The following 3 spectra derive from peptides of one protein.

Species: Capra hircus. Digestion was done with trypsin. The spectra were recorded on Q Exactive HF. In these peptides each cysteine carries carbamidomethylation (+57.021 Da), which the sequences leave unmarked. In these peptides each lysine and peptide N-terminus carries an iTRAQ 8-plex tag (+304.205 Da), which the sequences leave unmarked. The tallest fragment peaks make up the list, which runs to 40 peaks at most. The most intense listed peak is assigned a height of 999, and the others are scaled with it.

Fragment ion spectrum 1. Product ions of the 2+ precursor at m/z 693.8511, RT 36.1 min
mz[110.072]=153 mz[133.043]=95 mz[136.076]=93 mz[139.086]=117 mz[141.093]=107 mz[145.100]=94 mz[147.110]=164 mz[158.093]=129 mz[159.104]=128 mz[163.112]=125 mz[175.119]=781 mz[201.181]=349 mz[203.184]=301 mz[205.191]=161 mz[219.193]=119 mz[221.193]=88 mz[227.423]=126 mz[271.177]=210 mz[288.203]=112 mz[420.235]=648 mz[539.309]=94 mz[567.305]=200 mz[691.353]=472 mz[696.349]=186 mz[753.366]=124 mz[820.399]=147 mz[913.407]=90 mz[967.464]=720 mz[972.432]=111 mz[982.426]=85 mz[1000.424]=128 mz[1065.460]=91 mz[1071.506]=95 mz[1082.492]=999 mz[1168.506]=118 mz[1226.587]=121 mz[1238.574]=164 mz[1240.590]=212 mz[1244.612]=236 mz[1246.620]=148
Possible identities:
- DFEGCSVLR: very high, 99%
Peak annotations: y1 at 175.119, y8 at 967.464, b1 at 420.235, y6 at 691.353, y2-NH3 at 271.177, b2 at 567.305, b3 at 696.349, y7 at 820.399, y1-NH3 at 158.093, b6 at 1000.424, b4 at 753.366, y2 at 288.203, a6 at 972.432, immonium C(cam) at 133.043, a2 at 539.309, b5 at 913.407, b6-H2O at 982.426

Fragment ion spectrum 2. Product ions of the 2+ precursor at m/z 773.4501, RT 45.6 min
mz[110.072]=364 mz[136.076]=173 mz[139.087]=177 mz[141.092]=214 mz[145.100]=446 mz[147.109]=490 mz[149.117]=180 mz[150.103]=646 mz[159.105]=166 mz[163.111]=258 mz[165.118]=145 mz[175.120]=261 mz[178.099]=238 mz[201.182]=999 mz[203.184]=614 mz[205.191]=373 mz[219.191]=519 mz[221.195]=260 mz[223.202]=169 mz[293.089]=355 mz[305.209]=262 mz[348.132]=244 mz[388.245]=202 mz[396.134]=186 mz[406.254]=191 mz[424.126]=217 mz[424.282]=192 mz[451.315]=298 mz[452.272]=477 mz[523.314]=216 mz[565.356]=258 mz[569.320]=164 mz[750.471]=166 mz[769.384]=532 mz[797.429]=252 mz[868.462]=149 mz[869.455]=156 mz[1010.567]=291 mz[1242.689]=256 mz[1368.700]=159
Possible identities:
- FAMDVIGGK: very high, 99%
Peak annotations: b4 at 769.384, b1 at 452.272, y1 at 451.315, tag ion at 305.209, y3 at 565.356, b2 at 523.314, a1 at 424.282, b5 at 868.462

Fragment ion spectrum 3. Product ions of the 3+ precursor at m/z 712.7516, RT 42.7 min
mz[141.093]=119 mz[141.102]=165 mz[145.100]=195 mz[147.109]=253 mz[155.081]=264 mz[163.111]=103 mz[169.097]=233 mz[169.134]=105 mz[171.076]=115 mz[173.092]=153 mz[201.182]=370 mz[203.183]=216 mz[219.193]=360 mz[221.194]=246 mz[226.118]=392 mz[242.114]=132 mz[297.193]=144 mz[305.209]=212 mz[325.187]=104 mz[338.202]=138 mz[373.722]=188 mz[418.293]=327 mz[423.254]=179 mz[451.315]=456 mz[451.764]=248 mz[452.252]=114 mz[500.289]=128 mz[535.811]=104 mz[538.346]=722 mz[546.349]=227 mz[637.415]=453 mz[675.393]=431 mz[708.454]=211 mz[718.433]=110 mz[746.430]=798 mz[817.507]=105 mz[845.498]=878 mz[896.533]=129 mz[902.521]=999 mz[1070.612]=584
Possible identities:
- LQEAVGPAVASTAVSK: very high, 99%
Peak annotations: b6 at 902.521, b5 at 845.498, b4 at 746.430, y2 at 538.346, b8 at 1070.612, y1 at 451.315, y3 at 637.415, b3 at 675.393, internal-GPA at 226.118, b1 at 418.293, internal-GP at 155.081, internal-PA at 169.097, b2 at 546.349, tag ion at 305.209, y4 at 708.454, internal-PA-CO at 141.102, internal-TA at 173.092, y6 at 896.533, a4 at 718.433, a5 at 817.507, internal-AVGP at 325.187

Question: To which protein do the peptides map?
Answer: Tyrosine-protein phosphatase non-receptor type 23 (PTPN23, A0A452E193).